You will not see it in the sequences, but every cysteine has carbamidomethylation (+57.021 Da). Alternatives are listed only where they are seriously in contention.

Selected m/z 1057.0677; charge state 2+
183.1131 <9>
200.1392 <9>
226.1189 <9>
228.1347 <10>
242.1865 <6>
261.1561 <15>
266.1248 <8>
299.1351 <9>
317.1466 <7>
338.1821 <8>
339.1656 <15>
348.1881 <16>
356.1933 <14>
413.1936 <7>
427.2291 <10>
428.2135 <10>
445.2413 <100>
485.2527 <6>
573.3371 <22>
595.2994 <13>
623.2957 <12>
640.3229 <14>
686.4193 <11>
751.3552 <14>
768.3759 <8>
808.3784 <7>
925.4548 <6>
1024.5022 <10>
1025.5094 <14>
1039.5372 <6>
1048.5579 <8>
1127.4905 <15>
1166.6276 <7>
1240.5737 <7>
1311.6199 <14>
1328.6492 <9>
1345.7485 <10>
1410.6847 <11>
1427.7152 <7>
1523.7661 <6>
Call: QVQFHQGFGDLAVLKPSNK
Assignment confidence: confident, 99%
Theoretical neutral mass: 2112.1116 Da; Precursor mass error: +4.4 ppm; Bond coverage: 10 of 18; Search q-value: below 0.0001; Taxon: Homo sapiens; Neutral mass: 2112.121 Da; Residues the ladder does not order: Q1-V2, F4-H5, G7-A12, N18-K19
Fragment assignments: 200.1392: a2, 228.1347: b2, 242.1865: int. LK, 261.1561: y2, 266.1248: int. HQ, 299.1351: int. PSN, 338.1821: b3-H2O, 339.1656: b3-NH3, 348.1881: y3, 356.1933: b3, 413.1936: int. QFH, 427.2291: y4-H2O, 428.2135: y4-NH3, 445.2413: y4, 485.2527: b4-H2O, 573.3371: y5, 623.2957: b5-NH3, 640.3229: b5, 686.4193: y6, 751.3552: b6-NH3, 768.3759: b6, 808.3784: b7-NH3, 1048.5579: precursor-NH3^2+, 1127.4905: b10-NH3, 1240.5737: b11-NH3, 1311.6199: b12-NH3, 1328.6492: b12, 1345.7485: y13, 1410.6847: b13-NH3, 1427.7152: b13, 1523.7661: b14-NH3

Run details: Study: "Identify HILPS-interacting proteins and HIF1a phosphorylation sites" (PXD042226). Sample from Homo sapiens. For digestion, trypsin was used. Acquired on Q Exactive with HCD.